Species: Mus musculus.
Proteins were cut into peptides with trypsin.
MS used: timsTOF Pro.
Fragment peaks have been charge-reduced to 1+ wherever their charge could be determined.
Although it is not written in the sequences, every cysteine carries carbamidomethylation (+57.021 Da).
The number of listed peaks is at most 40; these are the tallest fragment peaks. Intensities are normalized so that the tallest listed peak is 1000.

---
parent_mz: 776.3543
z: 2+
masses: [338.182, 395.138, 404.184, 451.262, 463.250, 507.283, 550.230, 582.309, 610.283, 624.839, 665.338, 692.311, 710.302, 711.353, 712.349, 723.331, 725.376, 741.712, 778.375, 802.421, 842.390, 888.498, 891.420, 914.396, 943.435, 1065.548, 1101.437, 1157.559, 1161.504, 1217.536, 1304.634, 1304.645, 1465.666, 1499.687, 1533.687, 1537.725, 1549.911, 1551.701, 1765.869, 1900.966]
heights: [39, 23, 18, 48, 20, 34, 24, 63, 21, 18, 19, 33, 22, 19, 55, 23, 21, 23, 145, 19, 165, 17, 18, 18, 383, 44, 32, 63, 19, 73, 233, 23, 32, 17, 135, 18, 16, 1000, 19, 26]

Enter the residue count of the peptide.
The peptide is 11 residues long.

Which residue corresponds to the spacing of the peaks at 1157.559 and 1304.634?
The gap comes to 147.075. The residue that fits is phenylalanine (F), residue mass 147.068.

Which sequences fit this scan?
SCFK(hib)TMEMIYR
P(correct): 90%

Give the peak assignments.
338.182 (y_2) | 395.138 (b_3) | 451.262 (y_3) | 463.250 (internal FK(hib)T) | 582.309 (y_4) | 692.311 (b_5-H2O) | 711.353 (y_5) | 842.390 (y_6) | 943.435 (y_7) | 1101.437 (b_8) | 1157.559 (y_8) | 1304.634 (y_9) | 1551.701 (parent)

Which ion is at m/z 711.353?
For m/z 711.353, the assignment is y_5: the last 5 residues (EMIYR), charge 1+.

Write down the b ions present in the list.
b3 and b8.

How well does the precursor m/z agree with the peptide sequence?
Compared with the calculated m/z (776.3538), the error amounts to +0.6 ppm.